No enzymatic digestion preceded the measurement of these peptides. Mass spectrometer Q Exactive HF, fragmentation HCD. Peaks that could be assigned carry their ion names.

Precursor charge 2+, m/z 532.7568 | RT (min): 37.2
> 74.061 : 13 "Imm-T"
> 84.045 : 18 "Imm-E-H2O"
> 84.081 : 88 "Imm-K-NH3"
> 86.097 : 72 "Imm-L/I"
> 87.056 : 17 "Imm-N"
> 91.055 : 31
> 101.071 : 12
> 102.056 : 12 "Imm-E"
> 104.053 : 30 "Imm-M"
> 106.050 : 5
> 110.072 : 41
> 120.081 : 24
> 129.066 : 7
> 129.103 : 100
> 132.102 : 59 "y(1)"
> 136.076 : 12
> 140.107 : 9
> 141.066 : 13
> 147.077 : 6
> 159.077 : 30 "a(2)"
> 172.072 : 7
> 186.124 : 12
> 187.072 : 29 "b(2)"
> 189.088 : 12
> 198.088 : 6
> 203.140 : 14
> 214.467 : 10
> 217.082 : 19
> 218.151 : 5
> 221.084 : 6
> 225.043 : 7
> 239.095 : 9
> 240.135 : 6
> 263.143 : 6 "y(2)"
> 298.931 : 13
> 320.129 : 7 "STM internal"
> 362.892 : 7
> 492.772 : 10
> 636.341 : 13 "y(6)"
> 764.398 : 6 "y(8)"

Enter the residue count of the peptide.
11 residues long.

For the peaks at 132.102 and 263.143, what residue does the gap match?
The match is methionine (M): gap 131.041, residue mass 131.040.

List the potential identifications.
GENGAGKSTML, 99%

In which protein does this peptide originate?
ATP-binding cassette sub-family F member 3 (ABCF3, Q9NUQ8), residues 525 to 535.

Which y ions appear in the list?
y1, y2, y6 and y8.

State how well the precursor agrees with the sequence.
The deviation from the calculated m/z of 532.7557 is +2.1 ppm.